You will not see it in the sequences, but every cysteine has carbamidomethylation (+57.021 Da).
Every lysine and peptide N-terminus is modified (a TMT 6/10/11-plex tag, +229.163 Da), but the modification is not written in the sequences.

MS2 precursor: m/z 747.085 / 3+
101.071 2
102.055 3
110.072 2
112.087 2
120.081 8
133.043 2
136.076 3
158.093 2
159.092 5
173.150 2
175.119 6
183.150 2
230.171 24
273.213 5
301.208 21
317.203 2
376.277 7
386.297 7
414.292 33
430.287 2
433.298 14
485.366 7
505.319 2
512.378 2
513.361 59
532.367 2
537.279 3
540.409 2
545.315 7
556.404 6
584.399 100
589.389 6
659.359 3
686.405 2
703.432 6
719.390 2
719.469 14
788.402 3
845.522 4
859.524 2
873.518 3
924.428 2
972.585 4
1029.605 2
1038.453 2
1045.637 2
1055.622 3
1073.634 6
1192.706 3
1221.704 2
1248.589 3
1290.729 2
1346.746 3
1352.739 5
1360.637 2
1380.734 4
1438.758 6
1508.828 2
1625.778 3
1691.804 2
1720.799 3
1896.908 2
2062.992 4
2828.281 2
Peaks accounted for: 376.277 [y1] | 433.298 [y2] | 532.367 [y3] | 589.389 [y4] | 703.432 [y5] | 859.524 [y7] | 873.518 [b5] | 972.585 [b6] | 1073.634 [b7] | 1380.734 [b9] | 686.405 [y5-NH3] | 1055.622 [b7-H2O] | 845.522 [a5] | 1045.637 [a7] | 1352.739 [a9] | 101.071 [imm. Q] | 112.087 [imm. R-NH3] | 120.081 [imm. F] | 133.043 [imm. C(cam)] | 136.076 [imm. Y] | 230.171 [intact tag]
Likeliest peptide: QRPYVVTFCGVNGVGK
Confidence in the match: 0.99
Explained intensity: 24%; Bond coverage: 9 of 15; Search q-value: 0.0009; Protein match: Signal recognition particle receptor subunit alpha (SRPRA, P08240); Taxon: Homo sapiens; Order not shown by the fragments: Q1-V5, F8-C9, G10-V11

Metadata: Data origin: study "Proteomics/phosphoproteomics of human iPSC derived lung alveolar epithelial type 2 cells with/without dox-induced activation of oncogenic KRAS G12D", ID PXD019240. The sample analysed here came from Homo sapiens. Conditions of this sample: strain: iPSC line with NKX2-1 GFP and SFTPC tdTomato reporters; material: iPSC-derived alveolar epithelial type 2 cells; genotype: doxycycline-inducible KRAS G12D in AAVS1; extract: whole proteome; tmt mix: doxycycline vs vehicle. The sample was digested using trypsin. The peptides were measured on Q Exactive HF-X. Note that fragments of known charge are reported as if singly charged.